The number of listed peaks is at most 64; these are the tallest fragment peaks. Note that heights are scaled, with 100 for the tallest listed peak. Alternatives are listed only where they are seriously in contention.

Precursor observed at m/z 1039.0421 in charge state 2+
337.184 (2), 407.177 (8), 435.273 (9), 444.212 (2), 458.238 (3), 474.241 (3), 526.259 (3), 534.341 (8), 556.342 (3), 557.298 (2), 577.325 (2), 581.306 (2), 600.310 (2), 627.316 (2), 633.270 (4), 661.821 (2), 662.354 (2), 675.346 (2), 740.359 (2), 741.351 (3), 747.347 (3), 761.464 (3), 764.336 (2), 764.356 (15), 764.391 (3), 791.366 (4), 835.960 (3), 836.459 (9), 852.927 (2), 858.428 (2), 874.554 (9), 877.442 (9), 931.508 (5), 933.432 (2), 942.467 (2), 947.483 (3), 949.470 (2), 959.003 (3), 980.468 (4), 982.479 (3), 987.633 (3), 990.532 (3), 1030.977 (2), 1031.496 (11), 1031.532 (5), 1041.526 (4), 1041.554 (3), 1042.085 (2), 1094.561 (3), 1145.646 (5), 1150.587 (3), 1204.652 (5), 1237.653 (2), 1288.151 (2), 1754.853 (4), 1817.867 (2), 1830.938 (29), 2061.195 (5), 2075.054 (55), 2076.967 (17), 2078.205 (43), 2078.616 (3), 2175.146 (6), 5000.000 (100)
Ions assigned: 931.508 = y8, 1145.646 = y10 +TL, 835.960 = y14^2, 1830.938 = y15 +C[Carbamidomethyl], 407.177 = b3 +FVC[Carbamidomethyl], 633.270 = b5 +PE, 1817.867 = b15
ID: FVC[Carbamidomethyl]PEWLTLDSVQELLK
How sure: fairly high
Modifications: carbamidomethylation on C3 | Elemental formula: C96H149N21O28S | Calculated monoisotopic mass: 2076.0602 Da | Mass error: +4.6 ppm | Matched intensity: 12% | Cleavages seen: 6 of 16 | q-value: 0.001 | Observed mass: 2076.070 Da

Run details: Taxon: Adineta vaga. The sample: material: whole animal soluble protein extract. Proteolytic enzyme: trypsin. Data acquired on timsTOF Pro.